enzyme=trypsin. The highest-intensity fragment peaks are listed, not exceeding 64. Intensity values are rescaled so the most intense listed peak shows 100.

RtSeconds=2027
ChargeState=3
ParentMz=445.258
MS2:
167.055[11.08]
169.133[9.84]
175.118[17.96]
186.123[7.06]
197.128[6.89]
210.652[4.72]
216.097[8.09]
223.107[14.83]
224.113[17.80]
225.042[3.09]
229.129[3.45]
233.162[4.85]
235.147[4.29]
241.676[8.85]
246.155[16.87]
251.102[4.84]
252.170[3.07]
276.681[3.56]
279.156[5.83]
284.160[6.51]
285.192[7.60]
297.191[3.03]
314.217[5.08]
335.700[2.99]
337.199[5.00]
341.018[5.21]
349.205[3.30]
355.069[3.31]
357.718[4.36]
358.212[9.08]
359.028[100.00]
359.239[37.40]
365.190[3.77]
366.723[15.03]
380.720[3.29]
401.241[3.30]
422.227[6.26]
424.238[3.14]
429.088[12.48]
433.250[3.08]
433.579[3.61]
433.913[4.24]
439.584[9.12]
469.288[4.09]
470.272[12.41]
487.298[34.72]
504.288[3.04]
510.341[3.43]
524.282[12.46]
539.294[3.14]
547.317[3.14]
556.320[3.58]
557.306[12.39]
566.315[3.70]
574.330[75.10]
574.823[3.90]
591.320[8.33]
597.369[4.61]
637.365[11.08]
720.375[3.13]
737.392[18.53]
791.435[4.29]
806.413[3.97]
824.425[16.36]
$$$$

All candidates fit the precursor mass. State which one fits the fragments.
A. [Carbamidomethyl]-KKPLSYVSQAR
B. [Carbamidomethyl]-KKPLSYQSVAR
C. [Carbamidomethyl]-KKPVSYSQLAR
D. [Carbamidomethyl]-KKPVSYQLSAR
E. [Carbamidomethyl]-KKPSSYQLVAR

C, namely [Carbamidomethyl]-KKPVSYSQLAR.

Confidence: 85%
Identified fragments:
  574.33 y(5)
  359.24 y(3)
  487.30 y(4)
  737.39 y(6)
  175.12 y(1)
  246.16 y(2)
  824.43 y(7)
  223.11 internal SY-CO
  470.27 y(4)-NH3
  557.31 y(5)-NH3
  169.13 internal PV-CO
  439.58 prec-NH3+++
  216.10 internal SQ
  186.12 b(1)
  197.13 internal PV
  284.16 internal PVS
  279.16 y(5)-NH3++
  314.22 b(2)
  251.10 internal SY
  597.37 b(5)
  469.29 y(4)-H2O
  806.41 y(7)-H2O
  574.82 y(10)++
  566.32 y(10)-NH3++
  556.32 y(5)-H2O
  229.13 y(2)-NH3
  510.34 b(4)
  380.72 b(6)++
  424.24 b(7)++
  297.19 b(2)-NH3